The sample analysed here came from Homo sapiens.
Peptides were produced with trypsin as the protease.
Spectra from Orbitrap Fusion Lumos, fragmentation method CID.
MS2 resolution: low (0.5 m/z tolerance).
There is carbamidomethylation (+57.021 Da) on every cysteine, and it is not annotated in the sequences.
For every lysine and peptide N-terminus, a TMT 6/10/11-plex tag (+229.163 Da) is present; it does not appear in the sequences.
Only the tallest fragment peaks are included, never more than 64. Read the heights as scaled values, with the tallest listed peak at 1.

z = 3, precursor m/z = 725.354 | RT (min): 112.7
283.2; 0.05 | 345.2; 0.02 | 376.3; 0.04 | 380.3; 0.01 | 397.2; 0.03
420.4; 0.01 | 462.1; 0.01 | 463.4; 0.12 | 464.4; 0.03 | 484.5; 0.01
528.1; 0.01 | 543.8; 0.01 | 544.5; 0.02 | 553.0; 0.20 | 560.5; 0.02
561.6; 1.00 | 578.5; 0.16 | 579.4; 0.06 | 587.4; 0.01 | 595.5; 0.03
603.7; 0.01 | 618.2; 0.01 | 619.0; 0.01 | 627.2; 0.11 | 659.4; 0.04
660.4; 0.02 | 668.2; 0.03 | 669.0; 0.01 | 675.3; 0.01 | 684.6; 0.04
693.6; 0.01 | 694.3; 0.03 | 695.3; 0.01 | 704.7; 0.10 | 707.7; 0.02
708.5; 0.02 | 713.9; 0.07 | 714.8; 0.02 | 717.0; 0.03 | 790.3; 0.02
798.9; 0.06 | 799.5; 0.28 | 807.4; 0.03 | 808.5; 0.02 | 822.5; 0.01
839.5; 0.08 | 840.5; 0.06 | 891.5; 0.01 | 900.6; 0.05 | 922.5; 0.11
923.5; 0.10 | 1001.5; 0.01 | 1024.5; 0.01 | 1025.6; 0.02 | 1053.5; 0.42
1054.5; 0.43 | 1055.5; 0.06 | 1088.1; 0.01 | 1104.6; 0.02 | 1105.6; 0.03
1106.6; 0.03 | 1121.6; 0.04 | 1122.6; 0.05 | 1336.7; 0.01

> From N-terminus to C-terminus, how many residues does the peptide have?
Residues: 15.

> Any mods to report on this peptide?
No, there is none to report.

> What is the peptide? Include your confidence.
YADDIDMPGQNFDSK
Conf.: near certain
Lower-ranked matches: none

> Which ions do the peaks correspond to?
561.6 y8^2+, 1053.5 b7, 578.5 y3, 463.4 y2, 922.5 b6, 627.2 y9^2+, 839.5 y5, 1121.6 y8, 659.4 b10-18^2+, 376.3 y1, 684.6 y10^2+, 694.3 b4, 807.4 b5, 595.5 b9-18^2+, 695.3 b4 iso1, 1024.5 y7

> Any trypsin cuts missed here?
Missed sites: 0.